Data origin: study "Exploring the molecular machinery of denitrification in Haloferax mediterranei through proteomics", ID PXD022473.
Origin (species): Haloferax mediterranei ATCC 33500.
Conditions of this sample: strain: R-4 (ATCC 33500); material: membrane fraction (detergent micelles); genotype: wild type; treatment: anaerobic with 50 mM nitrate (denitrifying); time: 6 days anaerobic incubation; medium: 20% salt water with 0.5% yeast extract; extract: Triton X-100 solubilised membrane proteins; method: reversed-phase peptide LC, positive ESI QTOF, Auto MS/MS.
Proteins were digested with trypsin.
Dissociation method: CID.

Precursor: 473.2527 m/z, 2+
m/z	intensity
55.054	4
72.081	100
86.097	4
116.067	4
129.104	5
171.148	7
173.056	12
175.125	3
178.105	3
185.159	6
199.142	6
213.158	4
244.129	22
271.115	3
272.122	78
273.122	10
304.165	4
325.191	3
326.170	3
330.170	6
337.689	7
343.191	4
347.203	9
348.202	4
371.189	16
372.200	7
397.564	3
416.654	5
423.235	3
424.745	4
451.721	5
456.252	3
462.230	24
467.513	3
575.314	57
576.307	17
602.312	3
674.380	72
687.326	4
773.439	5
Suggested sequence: DGVVIDTAR (confidence 99%)
Molecular formula: C39H68N12O15
Calculated mass: 944.4927 Da
Mass error: -2.0 ppm
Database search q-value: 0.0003
Source protein: PGF-CTERM sorting domain-containing protein (HFX_2555, I3R7M6)
Matched peaks:
72.081 immonium V
86.097 immonium L/I
171.148 internal VV-28
173.056 b2
199.142 internal VV
213.158 internal VI
244.129 a3
272.122 b3
337.689 y6^2+
347.203 y3
371.189 b4
462.230 y4
575.314 y5
674.380 y6
773.439 y7